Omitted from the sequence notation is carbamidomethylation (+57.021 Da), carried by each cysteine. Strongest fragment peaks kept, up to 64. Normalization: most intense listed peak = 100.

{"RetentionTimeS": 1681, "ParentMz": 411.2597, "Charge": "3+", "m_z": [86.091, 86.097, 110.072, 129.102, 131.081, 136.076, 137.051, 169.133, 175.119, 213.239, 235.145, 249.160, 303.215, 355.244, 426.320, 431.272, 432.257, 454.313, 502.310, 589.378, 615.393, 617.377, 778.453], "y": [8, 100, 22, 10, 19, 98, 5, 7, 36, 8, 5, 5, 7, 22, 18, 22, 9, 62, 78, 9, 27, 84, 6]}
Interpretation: RVVVYIAQKR (prob. 99%)
Mods: none | Formula: C56H98N18O13 | Calculated monoisotopic mass: 1230.7561 Da | Neutral mass: 1230.757 Da | Residues the ladder does not order: R1-V3
Assignments:
ion	m/z
y1	175.119
y2	303.215
y3	431.272
y4	502.310
y5	615.393
y6	778.453
b3	355.244
b4	454.313
b5	617.377
a4	426.320
a5	589.378
imm L/I	86.097
imm Y	136.076

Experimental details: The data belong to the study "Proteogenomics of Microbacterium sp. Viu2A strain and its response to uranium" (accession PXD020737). Sampled organism(s): Microbacterium sp. Experimental condition: strain: Viu2A. Digestion: trypsin. Analysis was carried out on Q Exactive HF.